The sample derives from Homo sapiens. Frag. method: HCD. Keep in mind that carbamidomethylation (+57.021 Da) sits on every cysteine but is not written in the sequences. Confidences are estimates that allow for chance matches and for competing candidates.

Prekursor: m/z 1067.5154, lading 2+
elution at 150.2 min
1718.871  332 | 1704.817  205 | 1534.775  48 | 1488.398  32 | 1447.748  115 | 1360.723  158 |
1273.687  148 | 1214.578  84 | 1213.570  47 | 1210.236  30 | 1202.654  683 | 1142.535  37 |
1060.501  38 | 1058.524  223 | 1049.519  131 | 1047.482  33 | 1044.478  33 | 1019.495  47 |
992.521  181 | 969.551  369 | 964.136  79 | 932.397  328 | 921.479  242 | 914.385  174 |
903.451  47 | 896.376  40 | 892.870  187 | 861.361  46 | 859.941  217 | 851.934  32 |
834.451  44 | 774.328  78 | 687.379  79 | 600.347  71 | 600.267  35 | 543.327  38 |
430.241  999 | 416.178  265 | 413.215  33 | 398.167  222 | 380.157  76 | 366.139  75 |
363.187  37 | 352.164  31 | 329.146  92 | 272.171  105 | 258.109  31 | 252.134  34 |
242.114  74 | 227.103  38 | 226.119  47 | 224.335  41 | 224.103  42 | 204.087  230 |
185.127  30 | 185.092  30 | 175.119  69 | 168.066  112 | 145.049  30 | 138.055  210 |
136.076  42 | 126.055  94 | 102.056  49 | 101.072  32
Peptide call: PSGSSPSSSSAPLASFSGIPGTR, good, 90%
Molecular formula: C90H144N26O34 | Error: -8.2 ppm | Backbone bonds with an ion: 17 of 22 | Protein match: Ankyrin repeat and KH domain-containing protein 1 (ANKHD1, Q8IWZ3) | Residues: 2290-2312 | Taxon: Homo sapiens | Precursor neutral mass: 2133.016 Da | Order not fixed by the main ion series: P1-S2, P6-S7, P12-L13, P20-T22
Fragment assignments: 175.119 (y1), 185.092 (b2), 185.127 (int. LA), 224.103 (b3-H2O), 242.114 (b3), 329.146 (b4), 398.167 (b5-H2O), 413.215 (y4-NH3), 416.178 (b5), 430.241 (y4), 543.327 (y5), 600.267 (b7), 600.347 (y6), 687.379 (y7), 774.328 (b9), 834.451 (y8), 859.941 (y18^2), 861.361 (b10), 903.451 (y19^2), 914.385 (b11-H2O), 921.479 (y9), 932.397 (b11), 992.521 (y10), 1058.524 (prec-H2O^2), 1142.535 (b13), 1202.654 (y12), 1213.570 (b14), 1273.687 (y13), 1360.723 (y14), 1447.748 (y15), 1534.775 (y16), 1704.817 (b19), 1718.871 (y18)